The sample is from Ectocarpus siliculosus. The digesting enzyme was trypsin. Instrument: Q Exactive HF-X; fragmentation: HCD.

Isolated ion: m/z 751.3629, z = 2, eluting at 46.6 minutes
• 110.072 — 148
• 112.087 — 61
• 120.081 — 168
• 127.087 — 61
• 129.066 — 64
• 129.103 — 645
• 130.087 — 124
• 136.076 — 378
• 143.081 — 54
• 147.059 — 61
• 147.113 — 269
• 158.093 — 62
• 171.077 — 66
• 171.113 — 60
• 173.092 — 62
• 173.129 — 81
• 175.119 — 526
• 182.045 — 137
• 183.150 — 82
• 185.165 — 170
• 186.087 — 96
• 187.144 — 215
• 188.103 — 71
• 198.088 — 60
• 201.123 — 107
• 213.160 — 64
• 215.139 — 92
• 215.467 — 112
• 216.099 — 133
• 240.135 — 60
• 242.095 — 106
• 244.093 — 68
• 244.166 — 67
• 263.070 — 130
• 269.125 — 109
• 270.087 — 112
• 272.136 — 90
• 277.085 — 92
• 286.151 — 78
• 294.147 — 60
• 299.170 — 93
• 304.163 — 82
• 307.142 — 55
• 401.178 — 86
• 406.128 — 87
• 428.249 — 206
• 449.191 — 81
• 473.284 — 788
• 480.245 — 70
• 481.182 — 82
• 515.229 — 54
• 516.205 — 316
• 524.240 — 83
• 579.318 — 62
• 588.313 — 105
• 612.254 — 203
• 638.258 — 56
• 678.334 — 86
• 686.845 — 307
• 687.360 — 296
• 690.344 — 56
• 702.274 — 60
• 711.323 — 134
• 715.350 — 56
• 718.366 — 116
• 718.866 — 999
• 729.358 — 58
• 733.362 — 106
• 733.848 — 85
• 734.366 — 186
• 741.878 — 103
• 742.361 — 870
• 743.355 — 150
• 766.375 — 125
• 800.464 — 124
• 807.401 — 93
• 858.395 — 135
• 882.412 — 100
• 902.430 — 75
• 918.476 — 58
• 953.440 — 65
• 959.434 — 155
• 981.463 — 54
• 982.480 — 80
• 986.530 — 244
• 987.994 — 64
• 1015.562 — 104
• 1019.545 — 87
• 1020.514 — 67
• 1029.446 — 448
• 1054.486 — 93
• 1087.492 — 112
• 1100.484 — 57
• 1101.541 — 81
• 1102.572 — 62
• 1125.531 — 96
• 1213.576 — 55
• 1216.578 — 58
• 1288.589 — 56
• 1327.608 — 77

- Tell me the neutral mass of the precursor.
  Multiplying (m/z − 1.00728) by 2 gives a neutral mass of 1500.711 Da.

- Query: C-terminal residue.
  Arginine, written R.

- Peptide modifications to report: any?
  No, none to report.

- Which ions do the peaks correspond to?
  immonium R-NH3 112.09, y1-NH3 158.09, y1 175.12, b2-NH3 269.13, y2-NH3 272.14, b2 286.15, int ALN 299.17, b3 401.18, y4 473.28, b9²⁺ 515.23, b4 516.21, y5 588.31, y12-NH3²⁺ 678.33, y12²⁺ 686.85, b6 702.27, parent-H2O²⁺ 742.36, y7 800.46, y9 986.53, b9 1029.45, b10 1100.48, y10 1101.54, b11 1213.58, y11 1216.58, b12 1327.61

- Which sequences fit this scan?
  {"ERDDGEIVDALNR": "very high"}